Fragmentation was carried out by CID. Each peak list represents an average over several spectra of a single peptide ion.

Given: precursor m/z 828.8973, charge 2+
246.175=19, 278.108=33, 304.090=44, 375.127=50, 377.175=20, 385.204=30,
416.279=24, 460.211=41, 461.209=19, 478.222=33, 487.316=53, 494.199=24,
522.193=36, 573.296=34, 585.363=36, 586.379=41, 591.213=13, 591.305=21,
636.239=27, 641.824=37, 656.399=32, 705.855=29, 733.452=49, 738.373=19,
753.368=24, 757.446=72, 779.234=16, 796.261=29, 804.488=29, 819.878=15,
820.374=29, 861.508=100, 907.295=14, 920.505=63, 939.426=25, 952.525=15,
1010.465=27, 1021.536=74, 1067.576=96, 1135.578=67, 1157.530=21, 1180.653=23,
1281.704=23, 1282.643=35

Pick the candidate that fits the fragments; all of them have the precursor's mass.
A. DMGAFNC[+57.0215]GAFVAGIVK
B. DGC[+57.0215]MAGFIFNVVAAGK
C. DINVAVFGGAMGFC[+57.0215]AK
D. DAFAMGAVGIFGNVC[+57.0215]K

A = DMGAFNC[+57.0215]GAFVAGIVK.

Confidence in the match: 99%
Fragment annotation: y2 at 246.175; b3 at 304.090; b4 at 375.127; y4 at 416.279; y5 at 487.316; a5 at 494.199; b5 at 522.193; y6 at 586.379; b6 at 636.239; y12^2+ at 641.824; y14^2+ at 705.855; y7 at 733.452; b7-NH3 at 779.234; b7 at 796.261; y8 at 804.488; precursor-H2O^2+ at 819.878; precursor-NH3^2+ at 820.374; y9 at 861.508; b9-NH3 at 907.295; y10 at 1021.536; y11 at 1135.578; y12 at 1282.643